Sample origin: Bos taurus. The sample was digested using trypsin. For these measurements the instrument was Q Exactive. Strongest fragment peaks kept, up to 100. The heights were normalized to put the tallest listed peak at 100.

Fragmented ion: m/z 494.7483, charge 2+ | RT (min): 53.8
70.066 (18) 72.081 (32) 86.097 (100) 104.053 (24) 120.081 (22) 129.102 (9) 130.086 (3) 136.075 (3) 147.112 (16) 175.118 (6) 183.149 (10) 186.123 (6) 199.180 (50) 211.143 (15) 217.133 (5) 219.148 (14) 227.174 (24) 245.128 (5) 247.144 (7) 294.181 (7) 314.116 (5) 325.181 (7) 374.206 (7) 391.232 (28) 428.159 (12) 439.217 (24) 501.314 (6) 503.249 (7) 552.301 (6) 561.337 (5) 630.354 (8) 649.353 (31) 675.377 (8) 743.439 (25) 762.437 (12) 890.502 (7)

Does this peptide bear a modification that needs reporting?
Yes, the peptide carries cyclisation to pyroglutamate on the N-terminus.

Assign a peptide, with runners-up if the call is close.
[Gln->pyro-Glu]-QAMGGAVPFK 99%

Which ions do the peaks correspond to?
- 70.066: P immonium
- 72.081: V immonium
- 104.053: M immonium
- 120.081: F immonium
- 129.102: y1-H2O
- 130.086: y1-NH3
- 147.112: y1
- 294.181: y2
- 314.116: b3
- 374.206: y3-NH3
- 391.232: y3
- 428.159: b5
- 561.337: y5
- 675.377: y7
Likely also present: LIIPIYEK (2+, m/z 494.81): b2 227.174, y3 439.217, y4 552.301, y5 649.353, y6 762.437